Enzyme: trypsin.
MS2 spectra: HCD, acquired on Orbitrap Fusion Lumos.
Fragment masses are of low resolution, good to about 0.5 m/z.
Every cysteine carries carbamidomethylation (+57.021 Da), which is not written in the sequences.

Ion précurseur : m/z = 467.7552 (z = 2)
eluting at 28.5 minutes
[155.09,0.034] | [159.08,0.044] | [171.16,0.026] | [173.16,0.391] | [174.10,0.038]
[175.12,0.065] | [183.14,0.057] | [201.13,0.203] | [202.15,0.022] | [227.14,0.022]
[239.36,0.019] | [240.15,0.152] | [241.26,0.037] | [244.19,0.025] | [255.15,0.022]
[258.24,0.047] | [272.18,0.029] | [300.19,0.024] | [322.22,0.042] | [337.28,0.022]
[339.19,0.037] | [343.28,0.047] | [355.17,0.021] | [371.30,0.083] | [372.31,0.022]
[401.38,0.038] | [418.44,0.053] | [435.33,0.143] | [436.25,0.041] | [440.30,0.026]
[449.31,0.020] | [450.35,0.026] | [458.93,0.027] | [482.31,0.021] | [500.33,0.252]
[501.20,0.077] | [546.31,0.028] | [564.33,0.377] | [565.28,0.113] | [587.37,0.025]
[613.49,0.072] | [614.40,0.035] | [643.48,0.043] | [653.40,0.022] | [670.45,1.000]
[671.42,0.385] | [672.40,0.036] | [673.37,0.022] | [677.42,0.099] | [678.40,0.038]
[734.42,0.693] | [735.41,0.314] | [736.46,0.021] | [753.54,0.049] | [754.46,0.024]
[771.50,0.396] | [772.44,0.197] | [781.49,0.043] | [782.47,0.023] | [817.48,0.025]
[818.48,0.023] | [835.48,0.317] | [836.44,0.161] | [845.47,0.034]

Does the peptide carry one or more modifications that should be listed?
Modified: yes (oxidation on M7).

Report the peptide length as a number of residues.
Residue count: 8.

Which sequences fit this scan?
VTGIELM[+15.9949]R (confidence 0.99)

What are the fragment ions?
a2	173.16
y1	175.12
b2-H2O	183.14
b2	201.13
b3-H2O	240.15
b3	258.24
y2	322.22
a4	343.28
b4	371.30
b4 isotope	372.31
y3	435.33
y3 isotope	436.25
b5-H2O	482.31
b5	500.33
b5 isotope	501.20
y4-H2O	546.31
y4	564.33
y4 isotope	565.28
b6	613.49
b6 isotope	614.40
y5	677.42
y5 isotope	678.40
y6	734.42
y6 isotope	735.41
y7-H2O	817.48
y7	835.48
y7 isotope	836.44

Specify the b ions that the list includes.
b2, b3, b4, b5 and b6.

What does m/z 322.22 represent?
Ion: y2. m/z: 322.22. Corresponds to the last 2 residues (MR), charge 1+.

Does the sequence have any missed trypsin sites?
No missed sites.

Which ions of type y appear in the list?
y1, y2, y3, y4, y5, y6 and y7.